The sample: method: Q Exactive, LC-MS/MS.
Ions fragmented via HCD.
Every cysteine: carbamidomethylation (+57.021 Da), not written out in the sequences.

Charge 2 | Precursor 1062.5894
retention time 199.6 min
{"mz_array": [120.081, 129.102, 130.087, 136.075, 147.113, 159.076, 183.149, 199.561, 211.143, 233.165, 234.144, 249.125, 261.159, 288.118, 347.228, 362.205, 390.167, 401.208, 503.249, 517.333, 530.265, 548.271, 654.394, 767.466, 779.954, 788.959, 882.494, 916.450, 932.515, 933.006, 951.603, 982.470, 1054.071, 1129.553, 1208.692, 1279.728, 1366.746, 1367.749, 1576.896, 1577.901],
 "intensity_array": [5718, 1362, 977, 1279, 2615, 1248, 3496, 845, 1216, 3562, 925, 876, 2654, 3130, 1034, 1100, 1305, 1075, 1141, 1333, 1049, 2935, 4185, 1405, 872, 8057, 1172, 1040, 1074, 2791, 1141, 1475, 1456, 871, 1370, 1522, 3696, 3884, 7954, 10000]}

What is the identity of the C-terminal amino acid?
K = lysine.

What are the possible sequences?
LFTGEPISAQEALLHGLLSK
Confidence: 0.99

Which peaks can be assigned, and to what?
[(120.08, "Imm-F"), (129.10, "y1-H2O"), (130.09, "y1-NH3"), (147.11, "y1"), (159.08, "TG internal"), (183.15, "PI-CO internal"), (211.14, "PI internal"), (233.17, "a2"), (234.14, "y2"), (249.13, "FT internal"), (261.16, "b2"), (288.12, "TGE internal"), (347.23, "y3"), (362.21, "b3"), (517.33, "y5"), (530.27, "b5-H2O"), (548.27, "b5"), (654.39, "y6"), (767.47, "y7"), (779.95, "y15-H2O 2+"), (788.96, "y15 2+"), (932.52, "y18 2+"), (951.60, "y9"), (1054.07, "p-NH3 2+"), (1208.69, "y11"), (1279.73, "y12"), (1366.75, "y13"), (1367.75, "y13 isotope"), (1576.90, "y15"), (1577.90, "y15 isotope")]

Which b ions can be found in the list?
b2, b3 and b5.

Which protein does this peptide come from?
Enoyl-CoA hydratase domain-containing protein 3, mitochondrial (ECHDC3, Q96DC8), residues 203 to 222.